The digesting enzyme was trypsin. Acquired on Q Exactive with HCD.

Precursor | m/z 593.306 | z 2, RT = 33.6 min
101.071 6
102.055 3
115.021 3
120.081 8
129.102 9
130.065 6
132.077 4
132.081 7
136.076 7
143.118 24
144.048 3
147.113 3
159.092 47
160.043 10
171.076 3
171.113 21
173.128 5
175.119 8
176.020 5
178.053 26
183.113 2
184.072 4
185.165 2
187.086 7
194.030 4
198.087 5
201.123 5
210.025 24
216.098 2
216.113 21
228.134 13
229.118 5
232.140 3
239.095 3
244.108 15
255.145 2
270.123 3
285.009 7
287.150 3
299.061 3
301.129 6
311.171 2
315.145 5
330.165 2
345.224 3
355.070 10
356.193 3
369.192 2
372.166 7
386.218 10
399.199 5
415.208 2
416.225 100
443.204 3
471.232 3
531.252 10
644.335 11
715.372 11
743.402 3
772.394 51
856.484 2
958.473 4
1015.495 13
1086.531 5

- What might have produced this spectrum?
  - VAGWGAIDPSGR | secure, 99%

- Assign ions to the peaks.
  a2 143.118, W immonium 159.092, b2 171.113, y1 175.119, internal ID-CO 201.123, internal GW-CO 216.113, b3 228.134, internal ID 229.118, y2 232.140, internal GW 244.108, internal GWG 301.129, internal AGW 315.145, internal AGWG 372.166, y4-NH3 399.199, y4 416.225, b5 471.232, y5 531.252, y6 644.335, y7 715.372, y8 772.394, y9 958.473, y10 1015.495, y11 1086.531

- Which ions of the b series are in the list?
  b2, b3 and b5.

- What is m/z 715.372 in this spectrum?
  The peak at m/z 715.372 comes from y7, that is, the last 7 residues (AIDPSGR), charge 1+.

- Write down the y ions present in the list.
  y1, y2, y4, y5, y6, y7, y8, y9, y10 and y11.